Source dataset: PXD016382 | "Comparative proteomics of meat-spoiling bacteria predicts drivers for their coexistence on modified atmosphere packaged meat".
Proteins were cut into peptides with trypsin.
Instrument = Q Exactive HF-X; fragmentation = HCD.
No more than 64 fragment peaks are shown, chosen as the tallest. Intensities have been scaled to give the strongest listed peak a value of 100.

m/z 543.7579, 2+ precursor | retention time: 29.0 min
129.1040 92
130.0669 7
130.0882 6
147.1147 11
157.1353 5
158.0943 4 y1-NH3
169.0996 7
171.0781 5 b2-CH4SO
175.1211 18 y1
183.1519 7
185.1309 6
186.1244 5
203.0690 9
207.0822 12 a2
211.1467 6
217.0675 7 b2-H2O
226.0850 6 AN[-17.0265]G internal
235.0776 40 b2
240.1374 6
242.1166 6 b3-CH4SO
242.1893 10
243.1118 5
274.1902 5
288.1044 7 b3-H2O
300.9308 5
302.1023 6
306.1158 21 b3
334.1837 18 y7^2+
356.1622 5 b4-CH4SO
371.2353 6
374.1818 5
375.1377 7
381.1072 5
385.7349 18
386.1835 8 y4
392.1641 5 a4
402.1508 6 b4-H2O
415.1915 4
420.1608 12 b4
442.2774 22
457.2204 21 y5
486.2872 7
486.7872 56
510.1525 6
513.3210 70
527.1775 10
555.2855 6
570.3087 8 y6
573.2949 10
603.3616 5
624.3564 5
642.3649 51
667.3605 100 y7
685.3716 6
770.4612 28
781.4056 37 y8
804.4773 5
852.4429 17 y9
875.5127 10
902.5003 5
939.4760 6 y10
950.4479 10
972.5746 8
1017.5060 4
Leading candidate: M[+15.9949]SANPIAN[-17.0265]GGR (0.70)
Measured neutral mass: 1085.501 Da